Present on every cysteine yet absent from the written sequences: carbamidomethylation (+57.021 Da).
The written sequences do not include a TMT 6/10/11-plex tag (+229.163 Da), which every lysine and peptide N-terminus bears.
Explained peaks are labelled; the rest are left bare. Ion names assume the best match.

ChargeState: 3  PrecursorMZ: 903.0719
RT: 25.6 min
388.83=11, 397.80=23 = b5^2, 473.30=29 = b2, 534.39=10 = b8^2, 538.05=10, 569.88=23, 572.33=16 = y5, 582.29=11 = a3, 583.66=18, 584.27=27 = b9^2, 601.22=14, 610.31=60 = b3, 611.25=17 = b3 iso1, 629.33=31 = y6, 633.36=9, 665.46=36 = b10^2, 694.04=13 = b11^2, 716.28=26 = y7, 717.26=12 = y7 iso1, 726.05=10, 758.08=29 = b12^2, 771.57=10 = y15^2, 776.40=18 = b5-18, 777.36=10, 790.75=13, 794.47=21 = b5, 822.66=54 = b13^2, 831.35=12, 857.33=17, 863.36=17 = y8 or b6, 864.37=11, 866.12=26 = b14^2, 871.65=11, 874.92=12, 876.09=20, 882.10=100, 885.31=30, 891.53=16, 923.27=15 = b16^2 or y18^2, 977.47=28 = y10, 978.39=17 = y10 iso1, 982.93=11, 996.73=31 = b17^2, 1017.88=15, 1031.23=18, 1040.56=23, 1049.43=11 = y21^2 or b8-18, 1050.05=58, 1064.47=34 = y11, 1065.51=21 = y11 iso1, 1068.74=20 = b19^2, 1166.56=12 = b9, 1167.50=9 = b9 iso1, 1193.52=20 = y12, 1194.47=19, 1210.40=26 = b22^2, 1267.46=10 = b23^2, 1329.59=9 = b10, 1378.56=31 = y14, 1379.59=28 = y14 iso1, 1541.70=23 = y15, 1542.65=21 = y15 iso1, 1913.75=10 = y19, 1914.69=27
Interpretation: QDHPSS(-18.01)M(+15.99)GVYGQESGGFSGPGENR (confidence 60%); QDHPS(-18.01)SM(+15.99)GVYGQESGGFSGPGENR (confidence 15%)
Measured neutral mass: 2706.194 Da

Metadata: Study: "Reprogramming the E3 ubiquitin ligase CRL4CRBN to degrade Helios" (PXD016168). Source species: Homo sapiens. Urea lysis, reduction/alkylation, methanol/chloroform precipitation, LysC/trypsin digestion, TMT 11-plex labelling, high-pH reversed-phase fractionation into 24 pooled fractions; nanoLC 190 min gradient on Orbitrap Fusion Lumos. The sample: run type: fraction series; strain: Jurkat; material: cells; health: T-cell acute lymphoblastic leukemia cell line; time: 4 hours; tmt channels: vehicle (DMSO) x3, ALV1 1 µM, ALV2 1 µM; fraction: 4. Digestion enzyme: trypsin. For these measurements the instrument was Orbitrap Fusion Lumos and fragmentation was done by CID. Low-resolution MS/MS; allow 0.5 m/z on fragment masses.